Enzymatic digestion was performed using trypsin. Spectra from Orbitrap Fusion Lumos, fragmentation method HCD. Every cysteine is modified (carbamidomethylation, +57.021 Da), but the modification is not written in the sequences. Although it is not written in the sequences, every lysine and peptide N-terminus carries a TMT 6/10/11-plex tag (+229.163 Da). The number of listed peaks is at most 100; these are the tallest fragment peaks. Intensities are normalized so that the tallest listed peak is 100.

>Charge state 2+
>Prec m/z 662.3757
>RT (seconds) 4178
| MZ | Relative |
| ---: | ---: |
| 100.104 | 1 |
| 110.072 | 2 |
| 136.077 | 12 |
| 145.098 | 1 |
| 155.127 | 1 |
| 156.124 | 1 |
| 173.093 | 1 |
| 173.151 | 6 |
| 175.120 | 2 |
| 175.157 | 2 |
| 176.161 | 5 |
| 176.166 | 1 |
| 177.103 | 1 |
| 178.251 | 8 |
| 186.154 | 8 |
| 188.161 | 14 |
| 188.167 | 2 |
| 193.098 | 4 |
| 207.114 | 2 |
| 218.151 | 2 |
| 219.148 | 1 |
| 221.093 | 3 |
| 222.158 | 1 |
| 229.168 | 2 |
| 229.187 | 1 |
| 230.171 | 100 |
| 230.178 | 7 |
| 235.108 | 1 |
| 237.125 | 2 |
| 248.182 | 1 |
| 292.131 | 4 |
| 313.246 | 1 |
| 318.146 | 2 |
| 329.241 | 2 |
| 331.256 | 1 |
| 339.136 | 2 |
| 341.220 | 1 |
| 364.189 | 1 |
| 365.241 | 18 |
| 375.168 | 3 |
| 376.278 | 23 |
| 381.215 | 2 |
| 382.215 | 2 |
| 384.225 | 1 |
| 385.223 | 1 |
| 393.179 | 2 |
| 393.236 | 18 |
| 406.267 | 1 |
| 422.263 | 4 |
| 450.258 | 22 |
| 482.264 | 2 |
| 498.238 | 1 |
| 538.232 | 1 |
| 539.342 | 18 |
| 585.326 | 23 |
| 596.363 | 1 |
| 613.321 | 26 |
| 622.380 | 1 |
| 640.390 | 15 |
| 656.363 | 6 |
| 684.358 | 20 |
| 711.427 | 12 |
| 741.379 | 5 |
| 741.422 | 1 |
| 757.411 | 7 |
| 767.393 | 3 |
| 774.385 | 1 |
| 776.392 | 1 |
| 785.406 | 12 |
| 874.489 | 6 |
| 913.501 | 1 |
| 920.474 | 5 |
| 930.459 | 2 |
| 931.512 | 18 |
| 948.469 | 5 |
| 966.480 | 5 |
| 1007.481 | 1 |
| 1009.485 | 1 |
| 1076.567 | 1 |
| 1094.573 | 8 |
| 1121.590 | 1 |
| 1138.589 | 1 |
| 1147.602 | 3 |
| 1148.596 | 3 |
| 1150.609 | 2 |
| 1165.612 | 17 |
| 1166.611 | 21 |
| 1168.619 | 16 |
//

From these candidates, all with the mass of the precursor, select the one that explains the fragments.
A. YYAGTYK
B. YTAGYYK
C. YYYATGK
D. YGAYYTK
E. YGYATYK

Answer: E
Tally of matched b and y ions: 8 for A, 6 for B, 4 for C, 8 for D and 12 for E.

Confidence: 99%
Fragment matches: 230.171 whole tag; 613.321 b3; 376.278 y1; 585.326 a3; 450.258 b2; 684.358 b4; 539.342 y2; 365.241 a1; 393.236 b1; 931.512 y6; 640.390 y3; 711.427 y4; 785.406 b5; 136.077 imm(Y); 757.411 a5; 874.489 y5; 656.363 a4; 948.469 b6; 920.474 a6; 193.098 int. GY-28; 292.131 int. GYA; 422.263 a2; 221.093 int. GY; 767.393 b5-18; 930.459 b6-18; 207.114 int. YA-28; 393.179 int. GYAT; 173.093 int. AT; 145.098 int. AT-28; 235.108 int. YA; 622.380 y3-18; 913.501 y6-18